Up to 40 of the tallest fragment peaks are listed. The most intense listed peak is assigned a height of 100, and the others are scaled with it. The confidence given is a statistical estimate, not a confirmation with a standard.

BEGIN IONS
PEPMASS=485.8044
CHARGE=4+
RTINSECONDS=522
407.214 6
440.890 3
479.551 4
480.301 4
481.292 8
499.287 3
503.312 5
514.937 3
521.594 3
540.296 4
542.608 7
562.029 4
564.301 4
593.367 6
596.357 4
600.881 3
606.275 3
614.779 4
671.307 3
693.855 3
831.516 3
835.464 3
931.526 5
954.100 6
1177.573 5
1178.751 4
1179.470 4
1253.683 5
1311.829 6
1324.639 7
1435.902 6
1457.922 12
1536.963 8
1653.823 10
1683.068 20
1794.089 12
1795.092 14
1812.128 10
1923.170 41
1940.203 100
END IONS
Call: KEPKKEIKKISKDIKK
P(correct): 0.90
Formula: C88H162N24O24; Theoretical neutral mass: 1939.2194 Da; Precursor mass error: -15.9 ppm; Intensity explained: 53%; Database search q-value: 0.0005; Protein: Microtubule-associated protein 1B (Map1b, P15205); Species: Rattus norvegicus; Observed mass: 1939.188 Da
Peak labels: y4+ 503.312; y7+ 831.516; y8++ 480.301; y12+ 1457.922; y14+ 1683.068; y15+ 1812.128; b15+ 1794.089; y11-H2O+ 1311.829; y15-NH3+ 1795.092; b5-H2O+ 593.367; precursor+ 1940.203

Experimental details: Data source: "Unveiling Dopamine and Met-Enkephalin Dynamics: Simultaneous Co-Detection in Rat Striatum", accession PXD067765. In terms of species, the sample is from Rattus norvegicus. Experimental condition: material: striatal slice releasate; extract: C18 microbead capture. The experiment did not involve protease digestion of the sample. Analysis was carried out on timsTOF Pro 2.